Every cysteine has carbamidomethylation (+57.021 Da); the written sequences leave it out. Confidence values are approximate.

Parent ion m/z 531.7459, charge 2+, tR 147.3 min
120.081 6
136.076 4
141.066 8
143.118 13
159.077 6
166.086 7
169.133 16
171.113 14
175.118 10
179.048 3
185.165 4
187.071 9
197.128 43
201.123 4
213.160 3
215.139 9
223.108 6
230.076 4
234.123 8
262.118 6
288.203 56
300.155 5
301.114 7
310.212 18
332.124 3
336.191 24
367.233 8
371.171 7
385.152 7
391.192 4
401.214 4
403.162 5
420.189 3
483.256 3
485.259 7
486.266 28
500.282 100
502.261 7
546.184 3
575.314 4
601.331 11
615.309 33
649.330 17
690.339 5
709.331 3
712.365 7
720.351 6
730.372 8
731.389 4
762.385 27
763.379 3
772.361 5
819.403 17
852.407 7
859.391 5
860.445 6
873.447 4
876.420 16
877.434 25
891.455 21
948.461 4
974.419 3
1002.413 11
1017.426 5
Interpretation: ADNFDPDLR
Probability: 99%
Modified residues: none
Molecular formula: C45H67N13O17
Theoretical neutral mass: 1061.4778 Da
Precursor error: -0.5 ppm
Cleavages seen: 6 of 8
Taxon: Schaalia odontolytica
Measured neutral mass: 1061.477 Da
Order not fixed by the main ion series: A1-D2, P6-D7
Fragment ions: 500.28 [y4], 288.20 [y2], 615.31 [y5], 876.42 [y7], 175.12 [y1], 187.07 [b2], 301.11 [b3], 120.08 [immonium F], 159.08 [a2], 859.39 [y7-NH3], 483.26 [y4-NH3], 974.42 [y8-NH3], 546.18 [b5-NH3]

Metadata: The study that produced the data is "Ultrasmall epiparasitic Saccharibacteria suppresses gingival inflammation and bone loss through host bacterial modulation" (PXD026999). The sample analysed here came from Schaalia odontolytica. Experimental condition: material: cell wall; medium: brain heart infusion (BHI) broth; time: 24 h growth; extract: mutanolysin-released cell wall proteins. The digestion used trypsin. The mass spectrometer used for acquisition was Orbitrap Fusion.